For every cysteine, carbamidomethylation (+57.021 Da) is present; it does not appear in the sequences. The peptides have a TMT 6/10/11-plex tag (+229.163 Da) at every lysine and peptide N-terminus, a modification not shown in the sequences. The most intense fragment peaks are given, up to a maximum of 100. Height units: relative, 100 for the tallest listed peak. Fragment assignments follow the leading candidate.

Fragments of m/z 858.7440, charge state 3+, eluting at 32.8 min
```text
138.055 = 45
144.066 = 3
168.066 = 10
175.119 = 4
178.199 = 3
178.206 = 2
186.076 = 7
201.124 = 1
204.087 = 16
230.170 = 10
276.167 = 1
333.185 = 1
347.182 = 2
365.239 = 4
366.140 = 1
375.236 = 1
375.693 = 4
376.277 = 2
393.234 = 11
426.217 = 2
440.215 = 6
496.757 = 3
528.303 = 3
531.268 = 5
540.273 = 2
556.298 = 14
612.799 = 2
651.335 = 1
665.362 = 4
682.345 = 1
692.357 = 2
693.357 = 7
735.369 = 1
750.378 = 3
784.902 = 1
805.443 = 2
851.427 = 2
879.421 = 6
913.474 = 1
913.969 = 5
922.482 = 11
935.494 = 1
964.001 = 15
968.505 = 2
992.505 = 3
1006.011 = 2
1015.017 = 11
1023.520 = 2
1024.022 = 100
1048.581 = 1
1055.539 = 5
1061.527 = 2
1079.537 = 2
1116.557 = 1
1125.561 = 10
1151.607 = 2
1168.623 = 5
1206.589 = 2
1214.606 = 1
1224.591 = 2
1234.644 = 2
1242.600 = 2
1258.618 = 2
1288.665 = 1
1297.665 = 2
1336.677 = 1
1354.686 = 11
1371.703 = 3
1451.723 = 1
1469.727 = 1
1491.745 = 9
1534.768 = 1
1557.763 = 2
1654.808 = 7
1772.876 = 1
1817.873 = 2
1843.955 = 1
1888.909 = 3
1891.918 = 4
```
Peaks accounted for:
* 175.12 = y1+
* 276.17 = y2+
* 375.24 = y3+
* 1151.61 = y10+
* 1288.67 = y11+
* 1451.72 = y12+
* 393.23 = b1+
* 556.30 = b2+
* 693.36 = b3+
* 347.18 = b3++
* 750.38 = b4+
* 375.69 = b4++
* 879.42 = b5+
* 440.22 = b5++
* 992.51 = b6+
* 496.76 = b6++
* 1079.54 = b7+
* 540.27 = b7++
* 1242.60 = b8+
* 1469.73 = b10+
* 735.37 = b10++
* 784.90 = b11++
* 1061.53 = b7-H2O+
* 531.27 = b7-H2O++
* 1224.59 = b8-H2O+
* 612.80 = b8-H2O++
* 365.24 = a1+
* 528.30 = a2+
* 665.36 = a3+
* 851.43 = a5+
* 1214.61 = a8+
* 138.06 = ox HexNAc fragment
* 144.07 = ox HexNAc fragment
* 168.07 = ox HexNAc-2H2O
* 186.08 = ox HexNAc-H2O
* 204.09 = ox HexNAc
* 366.14 = ox HexHexNAc
* 922.48 = Y0++
* 1024.02 = Y1++
* 1125.56 = Y2++
* 1206.59 = Y3++
* 1843.96 = Y0+
* 201.12 = int(LS)
* 230.17 = whole tag
Possible sequences:
1. YYHGELSYLN[Glycan:HexNAc2Hex2]VTR [high]
Mods: an N-glycan of composition HexNAc2Hex2 on N10 | Intensity explained: 73% | Bond coverage: 11 of 12 | Neutral mass: 2573.210 Da | Order not fixed by the main ion series: L9-N10

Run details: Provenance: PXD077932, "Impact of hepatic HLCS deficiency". Sample from Mus musculus. Protease: trypsin. Instrument: Orbitrap Fusion Lumos; fragmentation: HCD.